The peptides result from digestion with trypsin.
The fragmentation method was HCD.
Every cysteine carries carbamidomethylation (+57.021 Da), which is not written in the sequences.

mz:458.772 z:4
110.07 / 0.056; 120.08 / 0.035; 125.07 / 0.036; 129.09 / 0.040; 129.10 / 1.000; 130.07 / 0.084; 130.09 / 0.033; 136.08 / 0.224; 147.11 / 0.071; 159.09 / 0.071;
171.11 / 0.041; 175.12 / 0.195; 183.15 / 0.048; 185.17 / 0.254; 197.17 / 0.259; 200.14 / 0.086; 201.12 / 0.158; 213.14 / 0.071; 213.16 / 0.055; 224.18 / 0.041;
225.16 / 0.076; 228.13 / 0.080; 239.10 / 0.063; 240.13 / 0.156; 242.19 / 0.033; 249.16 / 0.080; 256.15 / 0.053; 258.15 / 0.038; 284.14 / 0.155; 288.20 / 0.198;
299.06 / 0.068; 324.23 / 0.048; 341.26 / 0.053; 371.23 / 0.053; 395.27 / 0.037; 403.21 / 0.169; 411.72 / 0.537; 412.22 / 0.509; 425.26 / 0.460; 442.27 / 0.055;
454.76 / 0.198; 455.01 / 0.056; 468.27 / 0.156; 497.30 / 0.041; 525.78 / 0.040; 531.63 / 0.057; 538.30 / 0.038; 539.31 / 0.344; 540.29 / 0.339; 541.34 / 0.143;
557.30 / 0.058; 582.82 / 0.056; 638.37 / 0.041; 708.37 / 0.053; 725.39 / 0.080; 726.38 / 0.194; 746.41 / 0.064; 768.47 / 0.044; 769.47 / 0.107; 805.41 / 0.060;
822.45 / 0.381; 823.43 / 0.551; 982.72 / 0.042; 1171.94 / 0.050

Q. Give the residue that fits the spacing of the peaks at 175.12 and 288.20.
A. gap=113.08; residue=leucine or isoleucine (L/I); residue mass=113.08

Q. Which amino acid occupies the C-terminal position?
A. The residue is arginine (R).

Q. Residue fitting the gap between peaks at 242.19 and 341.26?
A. Observed 99.07, residue mass 99.07, matched to valine (V).

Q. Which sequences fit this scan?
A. KLVAEKLN(deam)IPWNHIR
Confidence in the match: 0.98

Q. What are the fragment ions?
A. 110.07 (Imm-H) | 159.09 (Imm-W) | 175.12 (y1) | 213.14 (y3^2) | 224.18 (b2-H2O) | 225.16 (b2-NH3) | 242.19 (b2) | 288.20 (y2) | 324.23 (b3-NH3) | 341.26 (b3) | 371.23 (int. EKL) | 395.27 (b4-NH3) | 403.21 (y6-NH3^2) | 411.72 (y6^2) | 425.26 (y3) | 442.27 (int. AEKL) | 468.27 (y7^2) | 497.30 (b9-NH3^2) | 525.78 (y8^2) | 539.31 (y4) | 541.34 (b5) | 638.37 (b11-H2O^2) | 708.37 (y5-NH3) | 725.39 (y5) | 746.41 (y12^2) | 805.41 (y6-NH3) | 822.45 (y6)

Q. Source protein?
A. L-aminoadipate-semialdehyde dehydrogenase-phosphopantetheinyl transferase (AASDHPPT, Q9NRN7), residues 69 to 83.

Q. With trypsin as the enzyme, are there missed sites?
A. 2 found, after K1 and K6.

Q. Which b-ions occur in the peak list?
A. b2, b3 and b5.